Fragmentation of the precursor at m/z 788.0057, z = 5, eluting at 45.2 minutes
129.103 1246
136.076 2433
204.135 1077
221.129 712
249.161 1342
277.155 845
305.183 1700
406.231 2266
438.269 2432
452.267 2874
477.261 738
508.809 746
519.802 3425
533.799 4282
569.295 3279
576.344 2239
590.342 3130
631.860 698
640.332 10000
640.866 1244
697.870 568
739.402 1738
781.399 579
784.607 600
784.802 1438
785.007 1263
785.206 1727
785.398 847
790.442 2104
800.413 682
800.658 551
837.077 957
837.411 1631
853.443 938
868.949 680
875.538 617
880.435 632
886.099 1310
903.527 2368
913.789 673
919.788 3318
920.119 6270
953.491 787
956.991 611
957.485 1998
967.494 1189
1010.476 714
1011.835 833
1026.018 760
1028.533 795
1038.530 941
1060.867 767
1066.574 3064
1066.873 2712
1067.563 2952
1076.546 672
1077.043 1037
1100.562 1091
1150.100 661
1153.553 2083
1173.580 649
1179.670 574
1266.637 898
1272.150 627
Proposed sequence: LGKRMGFLYLTFYGHTWQVQDKIDANNVAYTTGK - 99%
PTMs: none
Molecular formula: C181H271N47O50S
Calculated mass: 3934.9829 Da
Cleavages seen: 23 of 33
Protein: Gamma-butyrobetaine dioxygenase (BBOX1, O75936)
Position in protein: 165-198
Taxon: Homo sapiens
Annotated peaks: 129.103: y1-H2O+, 136.076: Y immonium, 204.135: y2+, 249.161: int. LY-CO, 277.155: int. LY, 305.183: y3+, 406.231: y4+, 452.267: b8++, 533.799: b9++, 569.295: y5+, 590.342: b10++, 631.860: b11-H2O++, 640.332: y6+, 640.866: b11++, 697.870: y13++, 739.402: y7+, 784.607: p-NH3^5, 784.802: p-NH3^5 13C, 785.007: p-NH3^5 13C2, 785.206: p-NH3^5 13C3, 790.442: b7+, 837.077: y22+++, 837.411: y22+++ 13C, 853.443: y8+, 868.949: y16++, 886.099: y23+++, 903.527: b8+, 919.788: y24+++, 920.119: y24+++ 13C, 957.485: y25+++, 967.494: y9+, 1011.835: y26+++, 1026.018: y18++, 1028.533: b26+++, 1038.530: y10+, 1076.546: y19++, 1077.043: y19++ 13C, 1100.562: b18++, 1150.100: b19++, 1153.553: y11+, 1173.580: y21++, 1179.670: b10+, 1266.637: y12+

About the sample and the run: Sample: Homo sapiens. Proteins were digested with trypsin. Precursor fragmentation: HCD.